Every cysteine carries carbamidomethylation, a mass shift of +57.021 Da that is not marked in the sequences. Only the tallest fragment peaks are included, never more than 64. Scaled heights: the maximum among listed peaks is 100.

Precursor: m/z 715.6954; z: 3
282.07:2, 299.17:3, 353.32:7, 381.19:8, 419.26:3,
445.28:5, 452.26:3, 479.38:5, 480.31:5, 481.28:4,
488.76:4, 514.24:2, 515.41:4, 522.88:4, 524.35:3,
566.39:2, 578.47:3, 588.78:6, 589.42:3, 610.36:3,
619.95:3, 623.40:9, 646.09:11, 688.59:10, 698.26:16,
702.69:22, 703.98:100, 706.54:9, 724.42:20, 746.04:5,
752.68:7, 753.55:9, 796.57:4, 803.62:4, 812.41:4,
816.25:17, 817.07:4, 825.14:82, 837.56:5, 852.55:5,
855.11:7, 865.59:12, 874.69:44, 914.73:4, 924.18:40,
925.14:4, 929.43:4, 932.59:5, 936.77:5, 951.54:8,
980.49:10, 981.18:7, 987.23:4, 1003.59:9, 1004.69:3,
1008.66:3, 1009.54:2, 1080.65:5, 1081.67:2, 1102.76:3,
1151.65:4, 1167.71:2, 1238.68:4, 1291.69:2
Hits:
1. QGIVVGTDHSAENITGFYTK(+8.01): 99%
Share of listed intensity explained: 56%
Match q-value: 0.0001
Measured neutral mass: 2144.064 Da
Order not fixed by the main ion series: Q1-G2, Y18-K20
Identified fragments: 419.26: y3; 566.39: y4; 623.40: y5; 724.42: y6; 837.56: y7; 951.54: y8; 1080.65: y9; 1151.65: y10; 1238.68: y11; 619.95: y11^2+; 688.59: y12^2+; 746.04: y13^2+; 796.57: y14^2+; 825.14: y15^2+; 874.69: y16^2+; 924.18: y17^2+; 980.49: y18^2+; 299.17: b3; 706.54: y6-18; 865.59: y16-18^2+; 479.38: b5-18; 524.35: b11-18^2+; 1291.69: b13-17; 646.09: b13-18^2+; 702.69: b14-18^2+; 816.25: y15-18^2+ or y15-17^2+; 1081.67: y9 M+1

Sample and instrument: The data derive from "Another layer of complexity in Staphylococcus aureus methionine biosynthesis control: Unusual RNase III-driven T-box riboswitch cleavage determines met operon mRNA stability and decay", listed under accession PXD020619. Taxonomy: Staphylococcus aureus subsp. aureus str. Newman. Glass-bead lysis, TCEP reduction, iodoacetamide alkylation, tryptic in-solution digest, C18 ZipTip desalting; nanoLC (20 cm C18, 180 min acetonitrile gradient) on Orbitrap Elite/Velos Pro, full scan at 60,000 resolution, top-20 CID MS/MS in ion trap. Conditions of this sample: strain: Newman; material: cells; medium: chemically defined medium without methionine; treatment: methionine addition after methionine deprivation; dose: 10 mM methionine. For digestion, trypsin was used. MS2 resolution: low (0.5 m/z tolerance).